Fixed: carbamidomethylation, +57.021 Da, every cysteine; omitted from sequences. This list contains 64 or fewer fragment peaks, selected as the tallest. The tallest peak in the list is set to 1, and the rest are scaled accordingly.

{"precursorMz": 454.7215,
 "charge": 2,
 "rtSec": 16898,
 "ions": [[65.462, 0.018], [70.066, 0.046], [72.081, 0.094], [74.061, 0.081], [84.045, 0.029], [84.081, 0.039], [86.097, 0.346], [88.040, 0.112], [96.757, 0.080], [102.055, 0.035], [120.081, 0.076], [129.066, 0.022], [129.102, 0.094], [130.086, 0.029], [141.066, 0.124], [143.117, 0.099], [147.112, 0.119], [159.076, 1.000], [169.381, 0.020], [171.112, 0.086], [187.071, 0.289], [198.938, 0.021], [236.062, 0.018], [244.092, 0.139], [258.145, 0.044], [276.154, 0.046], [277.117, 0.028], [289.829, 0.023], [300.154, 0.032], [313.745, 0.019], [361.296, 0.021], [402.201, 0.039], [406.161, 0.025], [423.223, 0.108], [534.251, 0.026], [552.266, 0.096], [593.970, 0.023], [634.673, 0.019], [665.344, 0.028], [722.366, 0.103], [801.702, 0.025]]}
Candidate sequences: {"DAGLEFEK": "99%"}
Molecular formula: C40H61N9O15; Error: -0.3 ppm; Intensity explained: 82%; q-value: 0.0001; Order not fixed by the main ion series: D1-A2
What each peak is: 84.045 [immonium E-H2O], 84.081 [immonium K-NH3], 86.097 [immonium L/I], 88.040 [a1+], 102.055 [immonium E], 120.081 [immonium F], 129.066 [int AG], 129.102 [y1-H2O+], 130.086 [y1-NH3+], 143.117 [int GL-CO], 147.112 [y1+], 159.076 [a2+], 171.112 [int GL], 187.071 [b2+], 244.092 [b3+], 258.145 [y2-H2O+], 276.154 [y2+], 277.117 [int EF], 300.154 [int GLE], 406.161 [int EFE], 423.223 [y3+], 534.251 [y4-H2O+], 552.266 [y4+], 665.344 [y5+], 722.366 [y6+]

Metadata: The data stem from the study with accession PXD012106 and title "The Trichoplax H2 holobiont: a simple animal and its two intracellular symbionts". Species sampled: Trichoplax sp. H2. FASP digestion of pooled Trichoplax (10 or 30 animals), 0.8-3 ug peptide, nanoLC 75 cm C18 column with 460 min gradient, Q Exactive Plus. Recorded for this sample: material: whole animals. Digested with trypsin. Fragment ions were generated by HCD.